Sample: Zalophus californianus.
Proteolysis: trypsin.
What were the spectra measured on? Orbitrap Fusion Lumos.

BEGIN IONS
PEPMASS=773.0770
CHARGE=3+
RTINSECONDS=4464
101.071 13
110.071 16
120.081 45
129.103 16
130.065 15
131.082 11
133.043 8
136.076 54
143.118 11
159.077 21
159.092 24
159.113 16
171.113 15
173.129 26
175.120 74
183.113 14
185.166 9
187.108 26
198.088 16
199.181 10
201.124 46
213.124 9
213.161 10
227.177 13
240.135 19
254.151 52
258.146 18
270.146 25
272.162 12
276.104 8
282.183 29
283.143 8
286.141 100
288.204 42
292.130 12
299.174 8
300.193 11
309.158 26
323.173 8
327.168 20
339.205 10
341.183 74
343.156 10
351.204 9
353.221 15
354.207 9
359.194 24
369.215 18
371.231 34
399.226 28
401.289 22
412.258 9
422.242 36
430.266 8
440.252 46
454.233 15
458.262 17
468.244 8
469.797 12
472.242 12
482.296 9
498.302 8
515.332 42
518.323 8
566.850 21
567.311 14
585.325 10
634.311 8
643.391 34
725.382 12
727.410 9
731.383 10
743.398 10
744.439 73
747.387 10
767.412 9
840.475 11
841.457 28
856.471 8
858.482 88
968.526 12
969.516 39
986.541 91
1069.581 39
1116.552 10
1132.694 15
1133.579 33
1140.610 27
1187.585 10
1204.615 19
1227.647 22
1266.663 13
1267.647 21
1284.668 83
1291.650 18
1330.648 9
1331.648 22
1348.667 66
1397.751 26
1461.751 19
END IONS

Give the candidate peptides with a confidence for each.
ASISVLGDILGSAM(ox)QNTQNLLR
Match confidence: very high

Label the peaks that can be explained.
175.120 (y1), 288.204 (y2), 401.289 (y3), 515.332 (y4), 643.391 (y5), 744.439 (y6), 858.482 (y7), 986.541 (y8), 1133.579 (y9), 1204.615 (y10), 1291.650 (y11), 1348.667 (y12), 1461.751 (y13), 731.383 (y13²⁺), 159.077 (b2), 272.162 (b3), 359.194 (b4), 458.262 (b5), 743.398 (b8), 498.302 (y4-NH3), 727.410 (y6-NH3), 840.475 (y7-H2O), 841.457 (y7-NH3), 968.526 (y8-H2O), 969.516 (y8-NH3), 1069.581 (y9-CH4SO), 1116.552 (y9-NH3), 1140.610 (y10-CH4SO), 1187.585 (y10-NH3), 1227.647 (y11-CH4SO), 1284.668 (y12-CH4SO), 1330.648 (y12-H2O), 1331.648 (y12-NH3), 1397.751 (y13-CH4SO), 254.151 (b3-H2O), 341.183 (b4-H2O), 440.252 (b5-H2O), 725.382 (b8-H2O), 131.082 (a2), 430.266 (a5), 767.412 (parent-NH3³⁺), 143.118 (int LG-CO), 159.113 (int SV-CO), 171.113 (int LG), 173.129 (int SI-CO), 183.113 (int SI-H2O), 185.166 (int VL-CO), 187.108 (int SV), 199.181 (int IL-CO), 201.124 (int SI), 213.161 (int VL), 227.177 (int IL), 240.135 (int LGS-H2O), 258.146 (int LGS), 276.104 (int M(ox)Q), 282.183 (int ISV-H2O), 286.141 (int LGD), 300.193 (int ISV), 371.231 (int ILGS), 399.226 (int LGDI), 101.071 (Q immonium)

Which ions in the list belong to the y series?
y1, y2, y3, y4, y5, y6, y7, y8, y9, y10, y11, y12 and y13.

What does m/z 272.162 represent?
It is b3 at m/z 272.162: the first 3 residues (ASI), charge 1+.